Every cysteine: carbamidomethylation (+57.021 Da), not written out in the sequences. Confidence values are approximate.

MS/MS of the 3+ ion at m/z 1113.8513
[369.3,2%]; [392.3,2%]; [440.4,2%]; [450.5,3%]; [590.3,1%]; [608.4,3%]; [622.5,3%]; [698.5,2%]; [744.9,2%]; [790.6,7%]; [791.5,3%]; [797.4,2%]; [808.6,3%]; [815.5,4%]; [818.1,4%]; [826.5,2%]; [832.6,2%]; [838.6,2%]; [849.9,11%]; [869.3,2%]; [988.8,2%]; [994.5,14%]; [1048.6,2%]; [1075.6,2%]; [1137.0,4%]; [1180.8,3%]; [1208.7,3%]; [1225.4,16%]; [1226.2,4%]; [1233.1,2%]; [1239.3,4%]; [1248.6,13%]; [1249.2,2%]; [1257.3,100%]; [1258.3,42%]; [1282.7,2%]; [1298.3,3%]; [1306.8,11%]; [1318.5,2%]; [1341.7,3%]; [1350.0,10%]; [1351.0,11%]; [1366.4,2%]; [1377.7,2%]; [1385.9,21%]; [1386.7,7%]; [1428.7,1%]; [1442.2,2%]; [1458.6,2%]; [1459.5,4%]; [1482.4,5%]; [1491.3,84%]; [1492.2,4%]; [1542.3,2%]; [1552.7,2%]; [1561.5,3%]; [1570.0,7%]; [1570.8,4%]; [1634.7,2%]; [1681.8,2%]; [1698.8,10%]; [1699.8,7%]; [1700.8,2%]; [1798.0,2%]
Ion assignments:
y_15+ 1698.8
y_15++ 849.9
y_23++ 1208.7
y_24++ 1257.3
y_24+++ 838.6
y_25++ 1306.8
y_26++ 1350.0
y_27++ 1385.9
y_28++ 1442.2
y_29+++ 994.5
y_31++ 1570.0
b_9+ 826.5
b_14+ 1282.7
y_15-NH3+ 1681.8
b_7-H2O+ 622.5
y_15+ iso1 1699.8
Sequences that fit: {"TVGTPIASVPGSTNTGTVPGSEKDSESM(ox)ETEEK selected as M+1": "45%", "TVGTPIASVPGSTN(deam)TGTVPGSEKDSESM(ox)ETEEK": "25%", "TVGTPIASVPGSTN(deam)TGTVP(ox)GSEKDSESMETEEK": "5%"}

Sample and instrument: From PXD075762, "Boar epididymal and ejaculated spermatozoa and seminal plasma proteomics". The sample under study is from Sus scrofa domesticus. SDS protein extraction, SDS-PAGE (4-20%) cut into 20 bands, in-gel digestion, C18 zip-tip cleanup; nanoLC (PepMap C18 50 cm, 90 min gradient) on LTQ Orbitrap Velos, positive DDA top-20 CID. The sample: strain: Pietrain; material: ejaculated spermatozoa; health: mature fertile; fraction: gel band 3; extract: SDS extraction, SDS-PAGE in-gel tryptic digest. Proteolysis was carried out with trypsin. Mass spectrometer: LTQ Orbitrap Velos. Fragmentation method: CID. Fragment m/z values are accurate only to about 0.5.